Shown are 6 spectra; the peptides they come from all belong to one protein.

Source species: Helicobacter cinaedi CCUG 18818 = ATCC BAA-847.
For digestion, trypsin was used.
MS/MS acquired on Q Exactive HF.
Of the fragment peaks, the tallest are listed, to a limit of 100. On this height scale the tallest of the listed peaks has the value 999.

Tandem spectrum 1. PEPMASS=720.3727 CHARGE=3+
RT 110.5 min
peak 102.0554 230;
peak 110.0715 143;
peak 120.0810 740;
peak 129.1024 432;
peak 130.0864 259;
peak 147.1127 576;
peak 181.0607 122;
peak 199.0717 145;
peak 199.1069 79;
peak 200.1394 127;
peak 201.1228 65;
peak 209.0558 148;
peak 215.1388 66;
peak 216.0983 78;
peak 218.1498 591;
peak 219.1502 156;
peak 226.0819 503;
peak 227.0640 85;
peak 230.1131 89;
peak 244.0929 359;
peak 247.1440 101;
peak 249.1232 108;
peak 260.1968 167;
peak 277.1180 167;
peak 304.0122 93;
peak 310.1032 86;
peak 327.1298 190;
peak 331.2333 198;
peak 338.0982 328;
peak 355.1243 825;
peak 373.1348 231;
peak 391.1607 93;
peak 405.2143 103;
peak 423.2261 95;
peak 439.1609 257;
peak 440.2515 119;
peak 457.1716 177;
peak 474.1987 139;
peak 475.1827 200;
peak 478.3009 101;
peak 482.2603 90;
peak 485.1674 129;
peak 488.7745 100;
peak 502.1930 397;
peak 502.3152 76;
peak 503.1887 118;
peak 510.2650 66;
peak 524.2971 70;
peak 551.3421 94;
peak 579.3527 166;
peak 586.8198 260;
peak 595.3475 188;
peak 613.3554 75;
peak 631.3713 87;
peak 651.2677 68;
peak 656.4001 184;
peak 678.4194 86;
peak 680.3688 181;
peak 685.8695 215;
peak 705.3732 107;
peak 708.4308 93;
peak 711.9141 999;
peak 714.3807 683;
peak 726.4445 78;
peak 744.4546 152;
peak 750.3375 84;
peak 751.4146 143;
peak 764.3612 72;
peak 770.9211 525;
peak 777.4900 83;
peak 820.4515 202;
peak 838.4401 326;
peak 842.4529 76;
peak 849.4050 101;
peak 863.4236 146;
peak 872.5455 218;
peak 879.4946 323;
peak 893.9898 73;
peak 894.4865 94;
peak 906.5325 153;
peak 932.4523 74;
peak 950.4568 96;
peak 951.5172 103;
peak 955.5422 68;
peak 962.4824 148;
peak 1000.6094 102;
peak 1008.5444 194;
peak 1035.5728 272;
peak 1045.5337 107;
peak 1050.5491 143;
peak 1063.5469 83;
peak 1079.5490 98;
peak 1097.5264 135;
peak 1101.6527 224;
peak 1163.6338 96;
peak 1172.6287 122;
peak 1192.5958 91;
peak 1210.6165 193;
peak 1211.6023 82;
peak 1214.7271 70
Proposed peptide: ENEFVLGPTHEEVVTFIAK 0.99
Peak identities: a1 at 102.0554, imm(H) at 110.0715, imm(F) at 120.0810, y1-H2O at 129.1024, y1-NH3 at 130.0864, y1 at 147.1127, internal PT at 199.1069, y2-H2O at 200.1394, y2-NH3 at 201.1228, a2 at 216.0983, y2 at 218.1498, internal FV-CO at 219.1502, b2-H2O at 226.0819, b2-NH3 at 227.0640, b2 at 244.0929, internal FV at 247.1440, internal TF at 249.1232, internal EF at 277.1180, y3 at 331.2333, b3-H2O at 355.1243, b3 at 373.1348, internal NEF at 391.1607, y4 at 478.3009, b4-H2O at 502.1930, y5 at 579.3527, y10++ at 586.8198, y6 at 678.4194, y12++ at 685.8695, y13-H2O++ at 705.3732, y13++ at 714.3807, y14++ at 770.9211, y7 at 777.4900, y15++ at 820.4515, y16++ at 893.9898, y16++ isotope at 894.4865, y8 at 906.5325, b17-H2O++ at 962.4824, y9 at 1035.5728, y10 at 1172.6287
Likely interfering peptide: EPITQKLEELLK [z=2] - y2 at 260.1968, y6 at 744.4546, y7 at 872.5455, y8 at 1000.6094, y9 at 1101.6527

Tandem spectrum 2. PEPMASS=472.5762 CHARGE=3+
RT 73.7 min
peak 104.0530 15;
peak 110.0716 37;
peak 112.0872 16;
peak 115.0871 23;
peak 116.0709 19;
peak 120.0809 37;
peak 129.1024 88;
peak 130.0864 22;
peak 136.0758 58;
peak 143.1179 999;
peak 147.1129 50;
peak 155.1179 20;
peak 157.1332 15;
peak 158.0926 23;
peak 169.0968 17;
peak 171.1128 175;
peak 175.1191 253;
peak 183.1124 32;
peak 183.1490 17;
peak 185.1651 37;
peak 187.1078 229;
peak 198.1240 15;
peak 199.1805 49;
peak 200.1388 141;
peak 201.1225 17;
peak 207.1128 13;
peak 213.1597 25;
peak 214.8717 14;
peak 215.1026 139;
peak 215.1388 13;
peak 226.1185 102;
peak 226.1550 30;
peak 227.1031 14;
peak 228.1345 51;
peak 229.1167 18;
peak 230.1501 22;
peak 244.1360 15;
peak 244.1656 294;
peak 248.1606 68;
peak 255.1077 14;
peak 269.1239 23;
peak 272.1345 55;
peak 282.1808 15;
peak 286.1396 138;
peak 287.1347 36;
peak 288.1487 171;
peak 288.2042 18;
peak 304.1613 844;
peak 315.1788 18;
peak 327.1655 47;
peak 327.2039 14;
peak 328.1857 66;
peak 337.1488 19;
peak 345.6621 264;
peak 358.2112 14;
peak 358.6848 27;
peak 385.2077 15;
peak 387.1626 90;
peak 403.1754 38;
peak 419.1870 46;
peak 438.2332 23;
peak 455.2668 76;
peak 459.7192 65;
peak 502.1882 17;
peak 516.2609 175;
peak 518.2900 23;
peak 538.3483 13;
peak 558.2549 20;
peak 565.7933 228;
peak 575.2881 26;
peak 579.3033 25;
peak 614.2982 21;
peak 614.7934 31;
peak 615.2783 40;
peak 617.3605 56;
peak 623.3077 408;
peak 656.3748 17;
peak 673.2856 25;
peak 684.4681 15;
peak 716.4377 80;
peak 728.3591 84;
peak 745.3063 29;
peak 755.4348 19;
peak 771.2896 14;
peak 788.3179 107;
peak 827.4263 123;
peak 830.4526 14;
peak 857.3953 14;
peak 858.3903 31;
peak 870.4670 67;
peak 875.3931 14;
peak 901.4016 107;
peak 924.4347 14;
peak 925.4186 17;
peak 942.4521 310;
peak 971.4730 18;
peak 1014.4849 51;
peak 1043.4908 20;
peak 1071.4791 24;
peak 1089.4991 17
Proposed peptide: GIDVLLDDRDER 0.99
Peak identities: imm(R-NH3) at 112.0872, a2 at 143.1179, y1-NH3 at 158.0926, b2 at 171.1128, y1 at 175.1191, internal VL-CO at 185.1651, internal DV-CO at 187.1078, internal ID-CO at 201.1225, internal VL at 213.1597, internal DV at 215.1026, internal ID at 229.1167, internal DR at 272.1345, b3 at 286.1396, y2-NH3 at 287.1347, y4++ at 288.1487, y2 at 304.1613, internal IDV at 328.1857, y5-NH3++ at 337.1488, y5++ at 345.6621, b4 at 385.2077, internal DDR at 387.1626, y6++ at 403.1754, y3 at 419.1870, y7++ at 459.7192, internal DDRD at 502.1882, y8++ at 516.2609, y9++ at 565.7933, y4 at 575.2881, y10-H2O++ at 614.2982, y10-NH3++ at 614.7934, y10++ at 623.3077, y5-NH3 at 673.2856, y6-NH3 at 788.3179, y7-NH3 at 901.4016, y8-NH3 at 1014.4849

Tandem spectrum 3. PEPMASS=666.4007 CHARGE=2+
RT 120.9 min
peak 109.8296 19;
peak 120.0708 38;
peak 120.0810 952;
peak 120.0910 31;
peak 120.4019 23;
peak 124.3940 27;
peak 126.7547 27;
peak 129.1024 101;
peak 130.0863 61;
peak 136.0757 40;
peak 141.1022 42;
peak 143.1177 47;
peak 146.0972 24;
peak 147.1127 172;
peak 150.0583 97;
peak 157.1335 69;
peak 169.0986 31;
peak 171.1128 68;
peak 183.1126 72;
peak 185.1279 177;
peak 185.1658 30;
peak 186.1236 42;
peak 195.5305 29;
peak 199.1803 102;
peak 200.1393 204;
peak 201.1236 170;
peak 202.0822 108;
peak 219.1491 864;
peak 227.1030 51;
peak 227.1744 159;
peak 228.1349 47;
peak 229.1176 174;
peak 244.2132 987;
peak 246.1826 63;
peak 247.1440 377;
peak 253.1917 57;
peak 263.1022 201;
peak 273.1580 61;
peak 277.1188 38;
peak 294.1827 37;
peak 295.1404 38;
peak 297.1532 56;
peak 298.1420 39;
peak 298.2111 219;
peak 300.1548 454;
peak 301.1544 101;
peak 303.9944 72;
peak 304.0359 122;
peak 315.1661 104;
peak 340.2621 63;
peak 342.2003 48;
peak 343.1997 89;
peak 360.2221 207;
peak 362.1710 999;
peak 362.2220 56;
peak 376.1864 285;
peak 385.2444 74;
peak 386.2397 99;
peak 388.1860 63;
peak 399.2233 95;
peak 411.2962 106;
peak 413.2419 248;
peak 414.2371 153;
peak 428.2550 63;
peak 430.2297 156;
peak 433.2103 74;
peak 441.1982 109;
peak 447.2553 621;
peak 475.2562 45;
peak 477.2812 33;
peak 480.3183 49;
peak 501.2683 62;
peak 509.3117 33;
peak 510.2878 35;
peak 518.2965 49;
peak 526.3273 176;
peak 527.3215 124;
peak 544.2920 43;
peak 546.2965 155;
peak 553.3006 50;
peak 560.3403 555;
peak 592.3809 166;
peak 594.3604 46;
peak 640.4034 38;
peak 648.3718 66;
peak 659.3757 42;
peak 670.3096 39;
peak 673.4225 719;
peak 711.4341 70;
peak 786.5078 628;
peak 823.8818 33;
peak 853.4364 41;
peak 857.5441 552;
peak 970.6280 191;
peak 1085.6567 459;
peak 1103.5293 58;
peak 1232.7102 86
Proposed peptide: VFDLAIIISNVK 0.99
Peak identities: imm(F) at 120.0810, y1-H2O at 129.1024, y1-NH3 at 130.0863, y1 at 147.1127, internal LA-CO at 157.1335, internal IS-H2O at 183.1126, internal LA at 185.1279, internal II-CO at 199.1803, internal IS at 201.1236, internal SN at 202.0822, a2 at 219.1491, internal II at 227.1744, internal DL at 229.1176, y2 at 246.1826, b2 at 247.1440, internal FD at 263.1022, internal ISN-H2O at 297.1532, internal LAI at 298.2111, internal DLA at 300.1548, internal ISN at 315.1661, internal III at 340.2621, y3-NH3 at 343.1997, y3 at 360.2221, b3 at 362.1710, internal FDL at 376.1864, y7-NH3++ at 385.2444, internal LAII at 411.2962, internal DLAI at 413.2419, internal ISNV at 414.2371, y4-NH3 at 430.2297, y4 at 447.2553, b4 at 475.2562, a5 at 518.2965, b5 at 546.2965, y5 at 560.3403, b6 at 659.3757, y6 at 673.4225, y7 at 786.5078, y8 at 857.5441, y9 at 970.6280, y10 at 1085.6567

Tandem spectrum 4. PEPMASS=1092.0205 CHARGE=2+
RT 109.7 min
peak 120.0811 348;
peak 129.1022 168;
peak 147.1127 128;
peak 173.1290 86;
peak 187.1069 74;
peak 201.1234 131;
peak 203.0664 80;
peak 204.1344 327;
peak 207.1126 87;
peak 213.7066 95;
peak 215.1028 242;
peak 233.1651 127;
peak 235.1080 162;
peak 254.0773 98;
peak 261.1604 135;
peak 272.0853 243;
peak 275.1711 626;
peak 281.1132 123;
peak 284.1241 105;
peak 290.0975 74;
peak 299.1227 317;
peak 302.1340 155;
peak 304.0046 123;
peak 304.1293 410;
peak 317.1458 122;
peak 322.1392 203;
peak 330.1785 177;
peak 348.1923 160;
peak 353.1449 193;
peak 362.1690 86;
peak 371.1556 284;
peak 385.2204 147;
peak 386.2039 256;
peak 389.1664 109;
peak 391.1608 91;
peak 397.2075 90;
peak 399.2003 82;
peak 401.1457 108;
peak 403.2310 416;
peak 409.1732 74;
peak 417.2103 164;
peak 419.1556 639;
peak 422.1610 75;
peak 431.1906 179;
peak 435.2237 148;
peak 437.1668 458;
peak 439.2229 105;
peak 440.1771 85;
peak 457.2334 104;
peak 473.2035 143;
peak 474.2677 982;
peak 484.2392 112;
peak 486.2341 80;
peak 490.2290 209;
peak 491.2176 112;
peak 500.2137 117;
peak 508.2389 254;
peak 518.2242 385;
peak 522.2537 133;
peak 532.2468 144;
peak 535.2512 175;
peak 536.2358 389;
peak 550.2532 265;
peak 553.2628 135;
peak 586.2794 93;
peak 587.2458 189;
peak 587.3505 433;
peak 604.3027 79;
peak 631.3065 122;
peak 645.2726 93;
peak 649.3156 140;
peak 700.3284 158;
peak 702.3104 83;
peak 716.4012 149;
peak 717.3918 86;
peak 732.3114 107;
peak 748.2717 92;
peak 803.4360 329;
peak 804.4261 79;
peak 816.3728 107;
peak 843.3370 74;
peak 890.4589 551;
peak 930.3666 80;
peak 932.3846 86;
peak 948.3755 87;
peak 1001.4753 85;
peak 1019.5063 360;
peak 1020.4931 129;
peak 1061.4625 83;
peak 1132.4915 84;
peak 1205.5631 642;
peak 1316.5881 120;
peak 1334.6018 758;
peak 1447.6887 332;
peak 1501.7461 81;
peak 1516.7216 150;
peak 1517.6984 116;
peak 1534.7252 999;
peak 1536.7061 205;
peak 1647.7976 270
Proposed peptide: VDSSFISLEDAESSEIAQAGK 0.99
Peak identities: imm(F) at 120.0811, y1-H2O at 129.1022, y1 at 147.1127, internal IS-CO at 173.1290, a2 at 187.1069, internal IS at 201.1234, internal DS at 203.0664, y2 at 204.1344, internal SF-CO at 207.1126, b2 at 215.1028, internal FI-CO at 233.1651, internal SF at 235.1080, internal FI at 261.1604, internal DSS-H2O at 272.0853, y3 at 275.1711, b3-H2O at 284.1241, internal DSS at 290.0975, b3 at 302.1340, internal SSF-H2O at 304.1293, internal SSF at 322.1392, internal SFI-H2O at 330.1785, internal SFI at 348.1923, b4-H2O at 371.1556, y4-H2O at 385.2204, y4-NH3 at 386.2039, b4 at 389.1664, y4 at 403.2310, internal SSFI at 435.2237, internal DSSF at 437.1668, y5 at 474.2677, a5 at 508.2389, b5-H2O at 518.2242, b5 at 536.2358, y6 at 587.3505, b6-H2O at 631.3065, b6 at 649.3156, y7 at 716.4012, y9 at 890.4589, y10 at 1019.5063, y12 at 1205.5631, y13-H2O at 1316.5881, y13 at 1334.6018, y14 at 1447.6887, y15-H2O at 1516.7216, y15-NH3 at 1517.6984, y15 at 1534.7252, y16 at 1647.7976

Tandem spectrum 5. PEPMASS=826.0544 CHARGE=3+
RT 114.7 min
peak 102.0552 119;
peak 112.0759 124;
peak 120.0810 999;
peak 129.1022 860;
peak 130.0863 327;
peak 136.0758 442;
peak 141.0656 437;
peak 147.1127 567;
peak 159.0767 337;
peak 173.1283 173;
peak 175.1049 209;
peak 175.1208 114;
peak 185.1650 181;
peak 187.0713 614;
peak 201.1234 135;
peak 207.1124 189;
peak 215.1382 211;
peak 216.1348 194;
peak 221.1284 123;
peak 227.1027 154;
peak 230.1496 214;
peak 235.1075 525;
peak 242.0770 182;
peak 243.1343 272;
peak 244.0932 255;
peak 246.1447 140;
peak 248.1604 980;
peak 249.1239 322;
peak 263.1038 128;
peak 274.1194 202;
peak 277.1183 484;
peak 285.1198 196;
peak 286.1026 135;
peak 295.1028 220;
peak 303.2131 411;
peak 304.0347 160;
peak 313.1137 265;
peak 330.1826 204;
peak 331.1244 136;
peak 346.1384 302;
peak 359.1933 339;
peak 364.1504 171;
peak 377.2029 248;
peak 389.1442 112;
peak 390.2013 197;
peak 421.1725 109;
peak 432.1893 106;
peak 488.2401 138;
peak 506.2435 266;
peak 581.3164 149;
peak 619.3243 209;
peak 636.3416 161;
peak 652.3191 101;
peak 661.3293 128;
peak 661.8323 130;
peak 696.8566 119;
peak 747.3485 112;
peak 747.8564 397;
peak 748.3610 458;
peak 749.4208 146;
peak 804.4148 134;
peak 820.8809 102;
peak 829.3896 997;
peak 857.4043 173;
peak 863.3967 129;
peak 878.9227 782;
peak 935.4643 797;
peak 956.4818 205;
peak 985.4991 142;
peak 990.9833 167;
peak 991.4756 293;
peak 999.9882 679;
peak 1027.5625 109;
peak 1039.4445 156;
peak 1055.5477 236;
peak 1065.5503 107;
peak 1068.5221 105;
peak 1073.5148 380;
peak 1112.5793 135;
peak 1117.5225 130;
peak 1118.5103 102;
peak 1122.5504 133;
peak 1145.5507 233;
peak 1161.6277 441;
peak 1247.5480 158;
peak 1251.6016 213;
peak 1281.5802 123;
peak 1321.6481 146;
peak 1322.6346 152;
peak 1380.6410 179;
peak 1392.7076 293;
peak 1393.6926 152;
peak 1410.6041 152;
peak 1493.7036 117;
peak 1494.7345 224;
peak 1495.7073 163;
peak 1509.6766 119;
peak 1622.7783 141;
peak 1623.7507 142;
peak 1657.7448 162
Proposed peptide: ADGSFELVYGFVRGDDEIEETK 0.99
Peak identities: imm(E) at 102.0552, imm(F) at 120.0810, y1-H2O at 129.1022, y1-NH3 at 130.0863, imm(Y) at 136.0758, y1 at 147.1127, a2 at 159.0767, b2 at 187.0713, internal SF-CO at 207.1124, internal EL-CO at 215.1382, y2-H2O at 230.1496, internal SF at 235.1075, internal EL at 243.1343, b3 at 244.0932, y2 at 248.1604, internal FE-CO at 249.1239, internal FE at 277.1183, b4-H2O at 313.1137, b4 at 331.1244, internal SFE-H2O at 346.1384, y3-H2O at 359.1933, internal SFE at 364.1504, y3 at 377.2029, internal FEL at 390.2013, internal GSFE at 421.1725, y4-H2O at 488.2401, y4 at 506.2435, y5 at 619.3243, y13++ at 747.8564, y6 at 748.3610, y14-NH3++ at 820.8809, y14++ at 829.3896, y7 at 863.3967, y15++ at 878.9227, y16++ at 935.4643, y17-H2O++ at 990.9833, y17-NH3++ at 991.4756, y17++ at 999.9882, y18++ at 1073.5148, y20++ at 1145.5507, y14 at 1657.7448

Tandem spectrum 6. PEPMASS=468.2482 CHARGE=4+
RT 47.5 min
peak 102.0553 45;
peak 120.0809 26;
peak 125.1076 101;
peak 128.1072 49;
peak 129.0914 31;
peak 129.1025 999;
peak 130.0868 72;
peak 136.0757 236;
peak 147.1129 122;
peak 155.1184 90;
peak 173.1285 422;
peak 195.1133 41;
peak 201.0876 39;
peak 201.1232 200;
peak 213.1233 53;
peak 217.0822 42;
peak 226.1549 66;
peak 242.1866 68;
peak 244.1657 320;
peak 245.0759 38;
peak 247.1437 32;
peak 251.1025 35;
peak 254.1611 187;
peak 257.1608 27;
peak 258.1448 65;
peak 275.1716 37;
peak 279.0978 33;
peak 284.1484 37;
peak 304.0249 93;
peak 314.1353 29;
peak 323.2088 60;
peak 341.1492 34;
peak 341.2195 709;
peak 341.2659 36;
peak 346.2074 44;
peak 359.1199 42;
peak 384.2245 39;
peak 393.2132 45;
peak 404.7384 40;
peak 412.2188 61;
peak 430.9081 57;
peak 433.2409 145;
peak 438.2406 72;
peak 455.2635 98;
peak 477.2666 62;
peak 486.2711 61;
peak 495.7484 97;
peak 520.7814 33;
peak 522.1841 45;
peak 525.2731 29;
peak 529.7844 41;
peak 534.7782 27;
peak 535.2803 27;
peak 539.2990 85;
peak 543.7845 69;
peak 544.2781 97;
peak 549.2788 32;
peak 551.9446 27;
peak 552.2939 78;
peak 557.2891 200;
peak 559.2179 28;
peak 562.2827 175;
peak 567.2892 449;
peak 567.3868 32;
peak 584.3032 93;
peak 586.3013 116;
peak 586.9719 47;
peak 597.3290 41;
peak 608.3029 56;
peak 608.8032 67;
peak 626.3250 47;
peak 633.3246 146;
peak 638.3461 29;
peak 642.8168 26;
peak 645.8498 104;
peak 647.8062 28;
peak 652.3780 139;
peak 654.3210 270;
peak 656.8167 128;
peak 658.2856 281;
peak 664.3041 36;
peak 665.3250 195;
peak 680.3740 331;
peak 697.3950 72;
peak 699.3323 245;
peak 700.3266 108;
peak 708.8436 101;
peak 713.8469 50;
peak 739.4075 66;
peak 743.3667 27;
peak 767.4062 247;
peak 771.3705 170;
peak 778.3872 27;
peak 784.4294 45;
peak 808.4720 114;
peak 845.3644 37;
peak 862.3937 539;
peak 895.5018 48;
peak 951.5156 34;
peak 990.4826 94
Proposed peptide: LSPRPSELKYDENPPK 0.99
Peak identities: imm(E) at 102.0553, y1-H2O at 129.1025, y1-NH3 at 130.0868, imm(Y) at 136.0757, y1 at 147.1129, a2 at 173.1285, b2 at 201.1232, y2-H2O at 226.1549, y2 at 244.1657, internal PSE at 314.1353, y3-H2O at 323.2088, y3 at 341.2195, internal DEN at 359.1199, y4 at 455.2635, y8++ at 495.7484, internal YDEN at 522.1841, y9++ at 552.2939, y14+++ at 557.2891, internal PRPSE at 567.2892, y5 at 584.3032, y15+++ at 586.3013, y10-NH3++ at 608.3029, y10-NH3++ isotope at 608.8032, internal PRPSEL at 680.3740, y6 at 699.3323, a7 at 739.4075, b7 at 767.4062, y13-NH3++ at 778.3872, y7-NH3 at 845.3644, y7 at 862.3937, y8 at 990.4826

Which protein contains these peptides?
Proline--tRNA ligase (proS, A0AAI8MNU5).

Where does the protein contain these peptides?
ENEFVLGPTHEEVVTFIAK (101-119), LSPRPSELKYDENPPK (242-257), ADGSFELVYGFVRGDDEIEETK (296-317), VDSSFISLEDAESSEIAQAGK (325-345), VFDLAIIISNVK (493-504), GIDVLLDDRDER (523-534).

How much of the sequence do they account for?
Coverage = 102/593 residues = 17%.